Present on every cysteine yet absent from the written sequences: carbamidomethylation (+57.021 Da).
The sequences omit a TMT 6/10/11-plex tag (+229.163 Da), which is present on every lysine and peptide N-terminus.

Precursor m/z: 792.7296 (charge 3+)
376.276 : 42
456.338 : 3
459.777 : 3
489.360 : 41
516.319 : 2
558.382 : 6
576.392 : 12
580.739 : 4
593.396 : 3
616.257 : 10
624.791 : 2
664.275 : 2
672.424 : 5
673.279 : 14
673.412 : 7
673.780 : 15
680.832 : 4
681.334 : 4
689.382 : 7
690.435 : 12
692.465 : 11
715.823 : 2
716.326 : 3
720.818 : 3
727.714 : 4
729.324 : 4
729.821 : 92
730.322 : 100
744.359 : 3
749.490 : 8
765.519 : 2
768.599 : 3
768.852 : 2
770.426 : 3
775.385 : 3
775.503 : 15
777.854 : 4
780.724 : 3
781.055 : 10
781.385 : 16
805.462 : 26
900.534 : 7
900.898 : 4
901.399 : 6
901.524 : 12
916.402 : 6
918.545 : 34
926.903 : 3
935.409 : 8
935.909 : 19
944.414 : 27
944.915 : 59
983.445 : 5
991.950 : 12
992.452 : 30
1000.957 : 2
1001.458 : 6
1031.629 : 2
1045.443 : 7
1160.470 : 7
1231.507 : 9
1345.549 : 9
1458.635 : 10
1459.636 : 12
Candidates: {"Y[+79.9663]NSIEEDANILDNSLK": "50%", "YNS[+79.9663]IEEDANILDNSLK": "50%"}
Localization is not certain.
Species: Plasmodium falciparum
Precursor neutral mass: 2375.167 Da
Assigned peaks (best match):
  376.276 y1
  489.360 y2
  918.545 y6
  805.462 y5
  576.392 y3
  1459.636 b10 M+1
  901.524 y6-NH3
  690.435 y4
  1458.635 b10
  1231.507 b8
  1345.549 b9
  1045.443 b6
  900.534 y6-H2O
  673.412 y4-NH3
  1160.470 b7
  558.382 y3-H2O
  916.402 b5
  672.424 y4-H2O
  459.777 y6++
  516.319 y7++
  1031.629 y7

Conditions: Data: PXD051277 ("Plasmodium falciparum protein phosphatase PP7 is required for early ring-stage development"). This sample is of Plasmodium falciparum 3D7 origin. Sample details: strain: 3D7 DiCre PP7-HA:loxP; material: schizonts (saponin-lysed parasite pellet); medium: RPMI 1640 with Albumax II in human erythrocytes; extract: SMOAC phosphopeptide enrichment, basic reversed-phase fractionation; tmt channels: vehicle (DMSO) vs rapamycin-induced PP7 disruption, 5 each; fraction: fraction 4. Protease used: trypsin. Instrument = Orbitrap Eclipse; fragmentation = CID.